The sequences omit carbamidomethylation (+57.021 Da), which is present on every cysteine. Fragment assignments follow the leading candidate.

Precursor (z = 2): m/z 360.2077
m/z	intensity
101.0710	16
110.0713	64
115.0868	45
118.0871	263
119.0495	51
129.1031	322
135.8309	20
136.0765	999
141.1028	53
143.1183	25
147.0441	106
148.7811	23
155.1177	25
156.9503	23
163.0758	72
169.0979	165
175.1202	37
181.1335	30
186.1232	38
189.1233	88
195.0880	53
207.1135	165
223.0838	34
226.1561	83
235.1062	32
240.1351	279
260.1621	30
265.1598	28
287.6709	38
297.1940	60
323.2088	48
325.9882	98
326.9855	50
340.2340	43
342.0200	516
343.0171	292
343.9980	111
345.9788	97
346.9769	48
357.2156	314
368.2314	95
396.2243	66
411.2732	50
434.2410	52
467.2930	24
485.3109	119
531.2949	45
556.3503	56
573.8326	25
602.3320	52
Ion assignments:
118.0871 y1 +V
189.1233 y2 +A
260.1621 y3 +A
357.2156 y4 +P
485.3109 y5 +K
556.3503 y6 +A
235.1062 b2 +YA
531.2949 b5 +KPA
602.3320 b6 +A
207.1135 a2
240.1351 PAA internal
297.1940 AKP internal
368.2314 AKPA internal
136.0765 imm. Y
Leading candidate: YAKPAAV (confident, 99%)
Modifications: none
Formula: C34H54N8O9
Error: -0.7 ppm
Intensity explained: 47%
Bond coverage: 6 of 6
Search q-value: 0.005
Taxon: Bos taurus
Cleavage: one end was not made by the enzyme

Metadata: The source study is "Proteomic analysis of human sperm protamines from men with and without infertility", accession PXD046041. Sample: Homo sapiens. Peptides were produced with chymotrypsin as the protease. The spectra were recorded on Orbitrap Fusion Lumos.